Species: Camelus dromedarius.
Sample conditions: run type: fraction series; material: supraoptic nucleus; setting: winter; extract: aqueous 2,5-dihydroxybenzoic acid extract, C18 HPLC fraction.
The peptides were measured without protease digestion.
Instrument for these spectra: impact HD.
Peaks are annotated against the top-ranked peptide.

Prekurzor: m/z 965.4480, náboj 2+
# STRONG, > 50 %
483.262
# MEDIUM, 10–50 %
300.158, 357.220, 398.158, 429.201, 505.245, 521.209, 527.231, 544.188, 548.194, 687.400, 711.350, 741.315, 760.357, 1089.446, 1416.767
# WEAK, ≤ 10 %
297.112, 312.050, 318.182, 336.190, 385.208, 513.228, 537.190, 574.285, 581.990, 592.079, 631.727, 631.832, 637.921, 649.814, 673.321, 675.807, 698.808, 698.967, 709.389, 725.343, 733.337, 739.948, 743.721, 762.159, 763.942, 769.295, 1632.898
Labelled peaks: y2 +DY = 297.112 | y3 +T = 398.158 | y5 +KF = 673.321 | y6 +S = 760.357 | b3 +DAL = 300.158 | b4 +E = 429.201
Proposed peptides:
- DALEQQEENISKFTDY, 90%
Formula: C83H124N20O33 | Theoretical neutral mass: 1928.8640 Da | Matched intensity: 12% | Backbone bonds with an ion: 6 of 15 | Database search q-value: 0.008 | Protein: PRA1 family protein (Cadr_000020569, A0A5N4CYR8) | Protein positions: 116-131 | Protein's organism: Camelus dromedarius | Precursor neutral mass: 1928.881 Da